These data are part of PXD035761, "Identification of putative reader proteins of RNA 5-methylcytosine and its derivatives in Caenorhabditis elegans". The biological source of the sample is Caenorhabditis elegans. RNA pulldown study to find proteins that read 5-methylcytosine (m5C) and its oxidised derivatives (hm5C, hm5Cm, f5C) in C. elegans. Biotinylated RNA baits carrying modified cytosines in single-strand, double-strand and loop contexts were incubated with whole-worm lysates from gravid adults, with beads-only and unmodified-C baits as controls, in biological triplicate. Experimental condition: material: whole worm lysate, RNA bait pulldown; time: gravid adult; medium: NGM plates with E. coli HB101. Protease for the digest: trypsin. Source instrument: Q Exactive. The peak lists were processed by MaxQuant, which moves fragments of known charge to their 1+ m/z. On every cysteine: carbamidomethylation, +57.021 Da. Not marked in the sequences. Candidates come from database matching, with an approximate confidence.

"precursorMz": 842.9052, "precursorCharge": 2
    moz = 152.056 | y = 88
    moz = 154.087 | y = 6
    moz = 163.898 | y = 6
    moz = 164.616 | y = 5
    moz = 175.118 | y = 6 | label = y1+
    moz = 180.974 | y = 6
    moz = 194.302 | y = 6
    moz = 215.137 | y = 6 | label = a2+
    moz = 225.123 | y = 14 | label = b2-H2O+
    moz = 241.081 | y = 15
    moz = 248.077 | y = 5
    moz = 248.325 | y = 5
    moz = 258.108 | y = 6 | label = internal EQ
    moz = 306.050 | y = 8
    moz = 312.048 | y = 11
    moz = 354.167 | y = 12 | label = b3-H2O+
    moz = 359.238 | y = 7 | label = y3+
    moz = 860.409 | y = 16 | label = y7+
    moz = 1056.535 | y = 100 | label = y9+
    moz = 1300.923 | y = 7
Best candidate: ELEEQPVEQEDALR - 90%
Elemental formula: C70H113N19O29
Calculated monoisotopic mass: 1683.7952 Da
Precursor mass error: +0.4 ppm
Explained intensity: 50%
Bond coverage: 4 of 13
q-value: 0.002